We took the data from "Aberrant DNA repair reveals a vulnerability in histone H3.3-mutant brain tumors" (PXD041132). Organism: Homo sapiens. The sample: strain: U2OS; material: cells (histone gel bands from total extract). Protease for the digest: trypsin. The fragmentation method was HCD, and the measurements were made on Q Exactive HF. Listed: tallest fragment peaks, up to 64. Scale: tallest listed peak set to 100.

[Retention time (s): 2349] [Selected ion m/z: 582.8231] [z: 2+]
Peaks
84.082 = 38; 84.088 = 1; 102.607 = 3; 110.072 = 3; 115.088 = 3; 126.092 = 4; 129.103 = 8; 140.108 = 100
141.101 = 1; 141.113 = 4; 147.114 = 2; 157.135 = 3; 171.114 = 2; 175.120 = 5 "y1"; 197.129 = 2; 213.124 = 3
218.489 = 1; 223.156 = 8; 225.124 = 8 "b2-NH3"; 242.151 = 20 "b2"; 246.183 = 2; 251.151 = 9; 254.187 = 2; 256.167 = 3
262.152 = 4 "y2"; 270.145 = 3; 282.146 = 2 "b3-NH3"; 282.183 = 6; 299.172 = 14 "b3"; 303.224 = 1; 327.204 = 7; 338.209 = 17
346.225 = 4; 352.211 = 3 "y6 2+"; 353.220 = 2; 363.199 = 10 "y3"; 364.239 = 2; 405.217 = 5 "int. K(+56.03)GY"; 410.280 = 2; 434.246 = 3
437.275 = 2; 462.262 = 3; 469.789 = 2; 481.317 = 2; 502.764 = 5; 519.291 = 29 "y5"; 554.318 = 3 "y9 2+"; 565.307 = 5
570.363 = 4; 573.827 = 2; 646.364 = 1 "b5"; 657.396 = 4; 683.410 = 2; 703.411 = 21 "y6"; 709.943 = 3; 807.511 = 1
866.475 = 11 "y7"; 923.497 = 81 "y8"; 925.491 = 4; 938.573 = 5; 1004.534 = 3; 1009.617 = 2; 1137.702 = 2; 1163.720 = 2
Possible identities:
1) GK(+56.03)GYK(+56.03)GVTSR, very likely
Modifications: propionylation on K2 and propionylation on K5; Chemical formula: C51H85N15O16; Precursor error: +1.5 ppm; Intensity explained: 42%; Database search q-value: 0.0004; Protein's organism: Homo sapiens; Order taken from the database: G6-V7